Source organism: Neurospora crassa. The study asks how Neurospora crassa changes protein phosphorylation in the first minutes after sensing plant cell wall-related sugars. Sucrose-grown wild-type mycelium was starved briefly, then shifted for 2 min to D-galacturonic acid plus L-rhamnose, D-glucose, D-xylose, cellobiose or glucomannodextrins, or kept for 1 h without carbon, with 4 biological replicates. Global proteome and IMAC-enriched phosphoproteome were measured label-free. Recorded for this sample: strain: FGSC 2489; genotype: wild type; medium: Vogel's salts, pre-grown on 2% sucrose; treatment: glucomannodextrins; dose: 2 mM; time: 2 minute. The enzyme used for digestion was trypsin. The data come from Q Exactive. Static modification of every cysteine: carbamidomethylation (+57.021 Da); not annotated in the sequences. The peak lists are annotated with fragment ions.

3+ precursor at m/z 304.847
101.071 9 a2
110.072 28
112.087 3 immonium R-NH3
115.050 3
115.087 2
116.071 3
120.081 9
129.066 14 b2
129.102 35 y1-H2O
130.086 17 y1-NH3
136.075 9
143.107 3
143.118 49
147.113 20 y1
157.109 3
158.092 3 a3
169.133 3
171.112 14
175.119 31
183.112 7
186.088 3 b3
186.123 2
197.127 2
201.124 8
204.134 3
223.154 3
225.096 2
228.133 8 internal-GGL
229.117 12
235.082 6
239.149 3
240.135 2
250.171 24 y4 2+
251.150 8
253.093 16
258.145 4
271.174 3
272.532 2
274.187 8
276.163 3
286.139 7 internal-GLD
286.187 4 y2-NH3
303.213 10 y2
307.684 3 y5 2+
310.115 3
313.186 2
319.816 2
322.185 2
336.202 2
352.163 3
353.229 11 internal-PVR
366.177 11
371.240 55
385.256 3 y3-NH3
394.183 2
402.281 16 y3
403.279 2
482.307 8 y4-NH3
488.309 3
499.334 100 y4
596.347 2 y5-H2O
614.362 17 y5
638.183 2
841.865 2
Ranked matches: {"AGGLDPVRK": "99%"}
Modified residues: none; Share of listed intensity explained: 48%; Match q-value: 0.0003; Source protein: Large ribosomal subunit protein bL9m (mrpl50, Q7S054); Residues: 283-291; Organism: Neurospora crassa; Observed mass: 911.519 Da; Order taken from the database: A1-G2